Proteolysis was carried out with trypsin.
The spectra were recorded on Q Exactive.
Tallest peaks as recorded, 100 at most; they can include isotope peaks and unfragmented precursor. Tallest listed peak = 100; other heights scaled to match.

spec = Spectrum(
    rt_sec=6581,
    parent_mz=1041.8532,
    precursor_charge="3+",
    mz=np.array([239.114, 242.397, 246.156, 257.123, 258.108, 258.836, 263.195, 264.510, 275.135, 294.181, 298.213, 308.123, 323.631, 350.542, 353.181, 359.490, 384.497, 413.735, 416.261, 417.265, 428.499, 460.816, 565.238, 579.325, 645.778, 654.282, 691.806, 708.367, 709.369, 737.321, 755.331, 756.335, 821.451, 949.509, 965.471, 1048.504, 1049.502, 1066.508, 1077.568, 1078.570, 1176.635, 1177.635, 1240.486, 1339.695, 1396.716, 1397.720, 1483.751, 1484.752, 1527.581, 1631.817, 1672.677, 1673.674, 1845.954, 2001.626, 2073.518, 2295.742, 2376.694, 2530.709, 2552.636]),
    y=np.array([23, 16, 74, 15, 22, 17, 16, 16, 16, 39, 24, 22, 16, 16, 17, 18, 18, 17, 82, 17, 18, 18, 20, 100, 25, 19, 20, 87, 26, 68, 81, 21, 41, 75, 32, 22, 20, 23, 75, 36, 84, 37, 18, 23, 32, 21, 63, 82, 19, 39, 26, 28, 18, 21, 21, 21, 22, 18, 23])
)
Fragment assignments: 239.11 [b2], 246.16 [y2], 257.12 [QQ internal], 258.11 [QE internal], 308.12 [SGY internal], 416.26 [y4], 417.27 [y4+i], 565.24 [b5-18], 579.33 [y5], 654.28 [b6], 708.37 [y6], 709.37 [y6+i], 737.32 [b7-18], 755.33 [b7], 756.34 [b7+i], 821.45 [y7], 949.51 [y8], 965.47 [b9], 1048.50 [b10-18], 1049.50 [b10-18+i], 1066.51 [b10], 1077.57 [y9], 1078.57 [y9+i], 1176.64 [y10], 1177.64 [y10+i], 1339.70 [y11], 1396.72 [y12], 1397.72 [y12+i], 1483.75 [y13], 1484.75 [y13+i]
Candidates:
* THTQDATPITLGQEFSGYVQQIEYGIAR: 99%
Mods: none; Formula: C138H211N37O46; Mass error: +2.2 ppm; Intensity explained: 69%; Bond coverage: 16 of 27; Order not fixed by the main ion series: T1-H2, T3-A6, P8-I9, L11-F15, G25-I26, A27-R28